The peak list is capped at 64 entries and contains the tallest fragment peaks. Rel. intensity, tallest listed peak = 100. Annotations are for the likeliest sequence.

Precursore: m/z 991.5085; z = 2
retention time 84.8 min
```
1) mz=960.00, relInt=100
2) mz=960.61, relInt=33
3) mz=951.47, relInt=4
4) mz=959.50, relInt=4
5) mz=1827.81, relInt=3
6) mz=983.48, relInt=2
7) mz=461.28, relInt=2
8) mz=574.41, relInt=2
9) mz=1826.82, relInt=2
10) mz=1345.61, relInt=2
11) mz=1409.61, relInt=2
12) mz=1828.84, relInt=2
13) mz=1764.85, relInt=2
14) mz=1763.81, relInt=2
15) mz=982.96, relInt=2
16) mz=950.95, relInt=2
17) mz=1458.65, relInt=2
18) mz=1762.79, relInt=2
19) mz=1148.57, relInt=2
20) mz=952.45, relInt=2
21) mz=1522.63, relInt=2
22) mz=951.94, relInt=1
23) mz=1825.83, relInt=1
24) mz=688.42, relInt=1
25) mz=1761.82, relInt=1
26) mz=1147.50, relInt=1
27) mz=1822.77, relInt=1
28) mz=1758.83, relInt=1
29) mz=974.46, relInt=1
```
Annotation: 461.28: b2 | 951.47: a7 | 983.48: parent-NH3²⁺
Candidate peptides:
* (tmtpro)-GVINM(ox)GSYNYLGFAR	very likely, 90%
Modified residues: a TMTpro tag on the N-terminus and oxidation on M5; Molecular formula: C83[13C]7H137N21[15N]2O25S; Calculated monoisotopic mass: 1981.0052 Da; Intensity explained: 5%; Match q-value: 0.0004; Protein match: Serine palmitoyltransferase 2 (SPTLC2, O15270); Residues: 169-183; Residues the ladder does not order: G1-V2, I3-R15

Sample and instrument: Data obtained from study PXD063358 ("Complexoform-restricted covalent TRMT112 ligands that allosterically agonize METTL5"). The sample was sourced from Homo sapiens. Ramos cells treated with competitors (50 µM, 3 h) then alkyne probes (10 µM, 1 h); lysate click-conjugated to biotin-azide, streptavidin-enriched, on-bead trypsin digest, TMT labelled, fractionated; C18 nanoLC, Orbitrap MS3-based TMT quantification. Conditions of this sample: strain: Ramos; material: cells; extract: streptavidin enrichment of probe-labelled proteins (protein-directed ABPP); method: TMT multiplex, MS3, Orbitrap; multiplexed conditions: DMSO or competitors FWG-1A, FWG-1B, FWG-2A, FWG-2B (50 µM, 3 h) followed by alkyne probes FWG-3A, FWG-3B, FWG-4A, FWG-4B (10 µM, 1 h); fraction: 10. Enzyme: trypsin. The experiment used CID for fragmentation. The fragment scans are low resolution (about ±0.5 m/z).